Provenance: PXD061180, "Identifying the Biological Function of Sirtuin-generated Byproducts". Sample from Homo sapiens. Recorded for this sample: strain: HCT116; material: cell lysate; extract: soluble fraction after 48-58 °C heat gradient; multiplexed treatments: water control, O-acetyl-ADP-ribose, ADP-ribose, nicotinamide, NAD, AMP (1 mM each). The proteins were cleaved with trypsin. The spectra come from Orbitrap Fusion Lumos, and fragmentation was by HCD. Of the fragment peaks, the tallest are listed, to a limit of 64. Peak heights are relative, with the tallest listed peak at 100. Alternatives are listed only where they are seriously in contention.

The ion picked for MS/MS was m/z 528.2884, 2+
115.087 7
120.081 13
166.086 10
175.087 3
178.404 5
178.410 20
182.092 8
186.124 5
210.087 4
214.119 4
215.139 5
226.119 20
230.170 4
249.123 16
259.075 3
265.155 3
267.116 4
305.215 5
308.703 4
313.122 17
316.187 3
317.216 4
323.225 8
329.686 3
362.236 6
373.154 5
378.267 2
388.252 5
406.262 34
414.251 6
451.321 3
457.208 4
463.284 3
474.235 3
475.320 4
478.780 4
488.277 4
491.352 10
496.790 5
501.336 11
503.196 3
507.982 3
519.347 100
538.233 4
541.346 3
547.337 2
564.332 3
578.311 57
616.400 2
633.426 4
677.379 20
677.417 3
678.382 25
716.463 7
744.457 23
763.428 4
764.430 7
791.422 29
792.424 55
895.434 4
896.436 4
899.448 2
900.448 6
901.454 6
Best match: (+304.21)-GTDVNVF (very high)
Mods: a TMTpro tag on the N-terminus; Chemical formula: C41[13C]7H75N9[15N]2O15; Monoisotopic mass: 1054.5620 Da; Share of listed intensity explained: 22%; Bond coverage: 6 of 6; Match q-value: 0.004; Neutral mass: 1054.562 Da; Peptide ends: one end was not made by the enzyme
Fragment assignments:
166.09  y1
265.16  y2
362.24  b1
463.28  b2
578.31  b3
677.38  b4
791.42  b5
763.43  a5
120.08  imm. F
305.22  cleaved tag